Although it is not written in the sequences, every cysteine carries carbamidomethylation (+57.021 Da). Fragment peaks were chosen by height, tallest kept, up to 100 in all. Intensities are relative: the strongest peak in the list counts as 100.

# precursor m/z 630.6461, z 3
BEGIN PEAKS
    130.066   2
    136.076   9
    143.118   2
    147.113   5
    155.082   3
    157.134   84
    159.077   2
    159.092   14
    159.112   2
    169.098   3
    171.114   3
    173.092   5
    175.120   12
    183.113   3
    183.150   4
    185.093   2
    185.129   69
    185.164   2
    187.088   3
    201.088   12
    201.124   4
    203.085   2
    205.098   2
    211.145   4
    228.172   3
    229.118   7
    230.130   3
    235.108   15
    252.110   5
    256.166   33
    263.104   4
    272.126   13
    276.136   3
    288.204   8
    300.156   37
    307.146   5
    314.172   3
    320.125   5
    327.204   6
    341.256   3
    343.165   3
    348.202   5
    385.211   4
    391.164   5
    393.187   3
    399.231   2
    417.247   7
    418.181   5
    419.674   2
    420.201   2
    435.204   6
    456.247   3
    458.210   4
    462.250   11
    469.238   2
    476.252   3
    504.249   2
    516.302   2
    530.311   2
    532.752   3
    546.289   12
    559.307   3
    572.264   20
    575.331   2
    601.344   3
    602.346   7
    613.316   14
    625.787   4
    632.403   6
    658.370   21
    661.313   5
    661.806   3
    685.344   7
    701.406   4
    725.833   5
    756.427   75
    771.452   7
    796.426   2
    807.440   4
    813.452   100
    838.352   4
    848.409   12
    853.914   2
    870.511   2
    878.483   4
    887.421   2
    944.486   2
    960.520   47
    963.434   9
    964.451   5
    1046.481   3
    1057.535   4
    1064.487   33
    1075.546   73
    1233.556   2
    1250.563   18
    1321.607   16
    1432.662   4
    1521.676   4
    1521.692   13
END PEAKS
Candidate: LAAIAEAWTDYLHQCK
Confidence: 0.99
Modified residues: only the fixed ones; Chemical formula: C85H128N22O25S; Theoretical neutral mass: 1888.9142 Da; Error: +1.2 ppm; Intensity explained: 40%; Cleavages seen: 14 of 15; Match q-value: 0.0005
Fragment assignments:
136.076: immonium Y
147.113: y1
157.134: a2
159.092: immonium W
185.129: b2
228.172: a3
256.166: b3
272.126: internal-AEA
307.146: y2
314.172: internal-IAE
327.204: internal-AAIA
385.211: internal-AIAE
418.181: y3-17
435.204: y3
458.210: internal-AEAW
532.752: y8^2
572.264: y4
625.787: y9^2
661.313: y10^2
661.806: y10^2 isotope
685.344: y5
725.833: y11^2
848.409: y6
963.434: y7
964.451: y7 isotope
1046.481: y8-18
1064.487: y8
1233.556: y9-17
1250.563: y9
1321.607: y10
1432.662: y11-18
1521.676: y12

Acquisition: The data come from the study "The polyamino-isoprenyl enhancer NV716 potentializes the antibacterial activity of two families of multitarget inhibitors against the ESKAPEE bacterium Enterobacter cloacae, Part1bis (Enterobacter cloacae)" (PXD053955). Organism: Enterobacter cloacae. Recorded for this sample: strain: ATCC 23355; material: cell lysate; extract: streptavidin enrichment of click-labelled proteins. The peptides come from proteins digested with trypsin. The peptides were measured on Q Exactive Plus. Fragment m/z values are singly charged equivalents where a charge could be assigned, and as recorded otherwise.